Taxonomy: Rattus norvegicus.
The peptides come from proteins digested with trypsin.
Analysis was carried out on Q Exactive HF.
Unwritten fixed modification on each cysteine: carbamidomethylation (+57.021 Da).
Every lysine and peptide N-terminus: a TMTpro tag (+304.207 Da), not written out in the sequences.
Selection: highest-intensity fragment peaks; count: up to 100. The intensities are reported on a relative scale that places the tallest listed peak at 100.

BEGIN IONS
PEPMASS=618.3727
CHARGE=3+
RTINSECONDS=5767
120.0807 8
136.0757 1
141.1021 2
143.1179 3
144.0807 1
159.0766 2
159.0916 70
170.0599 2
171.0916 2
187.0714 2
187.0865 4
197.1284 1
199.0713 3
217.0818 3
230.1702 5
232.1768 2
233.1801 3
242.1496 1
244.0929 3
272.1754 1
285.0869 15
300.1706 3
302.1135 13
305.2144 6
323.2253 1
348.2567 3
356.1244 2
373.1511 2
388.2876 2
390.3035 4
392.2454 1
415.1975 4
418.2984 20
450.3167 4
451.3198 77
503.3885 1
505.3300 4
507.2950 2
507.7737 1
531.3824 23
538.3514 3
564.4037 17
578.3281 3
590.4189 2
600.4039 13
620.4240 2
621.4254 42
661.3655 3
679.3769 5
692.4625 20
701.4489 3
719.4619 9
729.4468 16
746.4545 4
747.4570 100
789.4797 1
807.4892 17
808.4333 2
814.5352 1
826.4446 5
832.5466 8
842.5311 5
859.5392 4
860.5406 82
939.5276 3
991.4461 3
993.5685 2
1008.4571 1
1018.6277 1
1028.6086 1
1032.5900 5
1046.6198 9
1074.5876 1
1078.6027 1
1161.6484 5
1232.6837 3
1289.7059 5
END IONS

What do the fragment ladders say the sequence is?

For the precursor at m/z 618.3727 in charge state 3+, the neutral mass is 1852.096 Da.

Starting from water plus a proton (19.018), the y series reads from the C-terminus:
y1 451.3198: +432.3020 = K(+304.21)
y2 564.4037: +113.0839 = L/I
y3 621.4254: +57.0217 = G
y4 692.4625: +71.0371 = A
y5 807.4892: +115.0267 = D
y6 993.5685: +186.0793 = W
Step from the final y ion to the whole peptide (MH+): 859.54 = a stretch of undetermined residues

Starting from a proton (1.007), the b series reads from the N-terminus:
b1 418.2984: +417.2911 = L/I with the terminal +304.21
b2 531.3824: +113.0840 = L/I
b4 747.4570: +216.0746 = a gap, perhaps D + T, or E + S
b5 860.5406: +113.0836 = L/I
b6 1046.6198: +186.0792 = W
b7 1161.6484: +115.0286 = D
b8 1232.6837: +71.0353 = A
b9 1289.7059: +57.0222 = G
Subtract the last b ion from the whole peptide (MH+, less water): 545.39 = a gap, perhaps K(+304.21) + L/I

Putting the steps together: LL[216.0746 Da]LWDAGLK. This is not a full sequence. L = Leu or Ile.

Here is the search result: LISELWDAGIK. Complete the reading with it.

SE accounts for the 216.0746 gap (calc. 216.075).
Calculated mass 1852.096 Da; observed 1852.096 Da.

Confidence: firm
Matched peaks:
- b4, 747.4570
- b5, 860.5406
- y1, 451.3198
- W immonium, 159.0916
- y3, 621.4254
- b2, 531.3824
- y4, 692.4625
- b1, 418.2984
- y5, 807.4892
- y2, 564.4037
- b4-18, 729.4468
- b3-18, 600.4039
- internal WD, 302.1135
- b6, 1046.6198
- a4, 719.4619
- a5, 832.5466
- tag ion, 305.2144
- b7, 1161.6484
- b9, 1289.7059
- b5-18, 842.5311
- internal LWD, 415.1975
- a1, 390.3035
- internal DAG, 244.0929
- internal SE-18, 199.0713
- b8, 1232.6837
- internal SE, 217.0818
- internal LW, 300.1706
- internal DA-28, 159.0766
- y6, 993.5685
- a3, 590.4189
- internal DA, 187.0714
- internal WDA, 373.1511
- internal LW-28, 272.1754
- b6-18, 1028.6086
- a2, 503.3885
- y5-18, 789.4797
- a6, 1018.6277
- internal AGI, 242.1496